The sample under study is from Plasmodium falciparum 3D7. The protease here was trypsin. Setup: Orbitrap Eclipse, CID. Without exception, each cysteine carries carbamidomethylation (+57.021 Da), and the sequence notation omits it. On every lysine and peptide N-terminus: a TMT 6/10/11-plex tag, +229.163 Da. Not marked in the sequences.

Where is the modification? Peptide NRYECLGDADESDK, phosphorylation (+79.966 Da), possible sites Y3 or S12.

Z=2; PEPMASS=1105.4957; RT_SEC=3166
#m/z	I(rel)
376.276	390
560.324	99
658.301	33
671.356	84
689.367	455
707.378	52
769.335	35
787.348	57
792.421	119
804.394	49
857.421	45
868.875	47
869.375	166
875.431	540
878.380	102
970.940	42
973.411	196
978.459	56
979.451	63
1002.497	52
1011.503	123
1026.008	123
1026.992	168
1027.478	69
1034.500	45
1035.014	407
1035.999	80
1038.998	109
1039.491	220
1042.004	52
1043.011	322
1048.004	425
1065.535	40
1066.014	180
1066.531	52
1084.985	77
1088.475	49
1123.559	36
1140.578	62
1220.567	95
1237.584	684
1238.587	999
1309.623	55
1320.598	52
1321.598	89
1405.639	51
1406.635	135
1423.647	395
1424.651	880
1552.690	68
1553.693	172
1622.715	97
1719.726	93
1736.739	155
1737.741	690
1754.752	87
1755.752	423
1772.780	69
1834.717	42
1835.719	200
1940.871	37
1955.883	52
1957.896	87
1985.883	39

y6 at 973.411, b8 at 1237.584 and b10 at 1423.647 can be explained by S12 but not by Y3. Position of the modification: S12. Written out: NRYECLGDADES[Phospho]DK.

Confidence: confident
Interpreted peaks:
376.276,y1
658.301,y3
787.348,y4
973.411,y6
792.421,b4
1065.535,b6
1237.584,b8
1423.647,b10
1552.690,b11
1834.717,b13
560.324,y3-H3PO4
689.367,y4-H3PO4
769.335,y4-H2O
804.394,y5-H3PO4
875.431,y6-H3PO4
1320.598,y10-H3PO4
1220.567,b8-NH3
1405.639,b10-H2O
1736.739,b13-H3PO4
868.875,b13-H3PO4^2
1066.531,b6 iso1
1238.587,b8 iso1